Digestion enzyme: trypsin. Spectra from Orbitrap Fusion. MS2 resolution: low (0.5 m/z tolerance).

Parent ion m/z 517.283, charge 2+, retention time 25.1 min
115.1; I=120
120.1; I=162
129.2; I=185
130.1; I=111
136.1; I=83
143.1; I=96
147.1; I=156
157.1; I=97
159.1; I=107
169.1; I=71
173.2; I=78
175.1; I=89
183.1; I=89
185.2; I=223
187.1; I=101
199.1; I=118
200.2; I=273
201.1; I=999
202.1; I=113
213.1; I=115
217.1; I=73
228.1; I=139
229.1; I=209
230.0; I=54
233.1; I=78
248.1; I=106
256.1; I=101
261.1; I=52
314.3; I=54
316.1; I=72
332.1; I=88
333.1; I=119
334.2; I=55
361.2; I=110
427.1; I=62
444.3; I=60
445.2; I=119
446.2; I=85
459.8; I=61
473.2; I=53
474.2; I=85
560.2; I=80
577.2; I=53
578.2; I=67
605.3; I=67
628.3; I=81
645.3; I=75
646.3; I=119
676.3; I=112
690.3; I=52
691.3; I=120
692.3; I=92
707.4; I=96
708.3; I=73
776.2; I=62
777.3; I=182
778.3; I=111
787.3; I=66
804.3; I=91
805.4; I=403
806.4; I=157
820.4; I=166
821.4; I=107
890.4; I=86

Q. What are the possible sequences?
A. {"DIEAMIITK": "very high"}

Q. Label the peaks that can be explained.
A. 129.2 y(1)-H2O | 147.1 y(1) | 201.1 a(2) | 229.1 b(2) | 248.1 y(2) | 361.2 y(3) | 459.8 y(8)^2+ | 474.2 y(4) | 560.2 b(5) | 605.3 y(5) | 645.3 a(6) | 676.3 y(6) | 805.4 y(7) | 806.4 y(7) 13C